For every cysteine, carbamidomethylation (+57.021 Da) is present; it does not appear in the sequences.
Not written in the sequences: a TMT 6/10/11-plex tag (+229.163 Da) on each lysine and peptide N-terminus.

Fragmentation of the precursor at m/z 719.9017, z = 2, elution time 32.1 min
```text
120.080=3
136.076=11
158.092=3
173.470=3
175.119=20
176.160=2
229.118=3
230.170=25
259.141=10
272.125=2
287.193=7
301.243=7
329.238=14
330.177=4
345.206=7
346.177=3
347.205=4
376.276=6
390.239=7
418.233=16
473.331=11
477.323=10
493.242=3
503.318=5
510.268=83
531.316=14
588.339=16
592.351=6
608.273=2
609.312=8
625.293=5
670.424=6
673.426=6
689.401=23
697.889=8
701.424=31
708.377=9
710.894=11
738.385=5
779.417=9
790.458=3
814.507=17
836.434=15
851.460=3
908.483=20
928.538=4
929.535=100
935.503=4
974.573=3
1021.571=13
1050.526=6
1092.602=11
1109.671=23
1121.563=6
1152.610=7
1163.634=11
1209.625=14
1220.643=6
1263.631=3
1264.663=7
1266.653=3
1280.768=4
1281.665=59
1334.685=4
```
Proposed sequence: GMLGLIDYATR
Chance of being right: 99%
Elemental formula: C61[13C]4H108N15[15N]O18S
Calculated mass: 1437.7853 Da
Precursor error: +2.5 ppm
Intensity explained: 61%
Bonds covered: 10 of 10
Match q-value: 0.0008
Observed mass: 1437.789 Da
Matched peaks:
```text
120.080=3 (n/a)
136.076=11 (immonium Y)
158.092=3 (y1-NH3)
173.470=3 (n/a)
175.119=20 (y1)
176.160=2 (n/a)
229.118=3 (internal ID)
230.170=25 (cleaved tag)
259.141=10 (y2-NH3)
272.125=2 (n/a)
287.193=7 (b1)
301.243=7 (n/a)
329.238=14 (n/a)
330.177=4 (y3-NH3)
345.206=7 (n/a)
346.177=3 (n/a)
347.205=4 (y3)
376.276=6 (n/a)
390.239=7 (a2)
418.233=16 (b2)
473.331=11 (n/a)
477.323=10 (n/a)
493.242=3 (y4-NH3)
503.318=5 (a3)
510.268=83 (y4)
531.316=14 (b3)
588.339=16 (b4)
592.351=6 (n/a)
608.273=2 (y5-NH3)
609.312=8 (n/a)
625.293=5 (y5)
670.424=6 (n/a)
673.426=6 (a5)
689.401=23 (n/a)
697.889=8 (n/a)
701.424=31 (b5)
708.377=9 (n/a)
710.894=11 (p-H2O 2+)
738.385=5 (y6)
779.417=9 (n/a)
790.458=3 (n/a)
814.507=17 (b6)
836.434=15 (n/a)
851.460=3 (y7)
908.483=20 (y8)
928.538=4 (n/a)
929.535=100 (b7)
935.503=4 (n/a)
974.573=3 (n/a)
1021.571=13 (y9)
1050.526=6 (n/a)
1092.602=11 (b8)
1109.671=23 (n/a)
1121.563=6 (n/a)
1152.610=7 (y10)
1163.634=11 (b9)
1209.625=14 (n/a)
1220.643=6 (n/a)
1263.631=3 (n/a)
1264.663=7 (n/a)
1266.653=3 (n/a)
1280.768=4 (n/a)
1281.665=59 (n/a)
1334.685=4 (n/a)
```

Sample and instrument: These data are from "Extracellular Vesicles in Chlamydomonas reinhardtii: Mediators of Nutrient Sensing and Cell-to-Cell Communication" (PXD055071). The sample analysed here came from Chlamydomonas reinhardtii. Cleaved with trypsin. These are HCD spectra acquired on Orbitrap Fusion.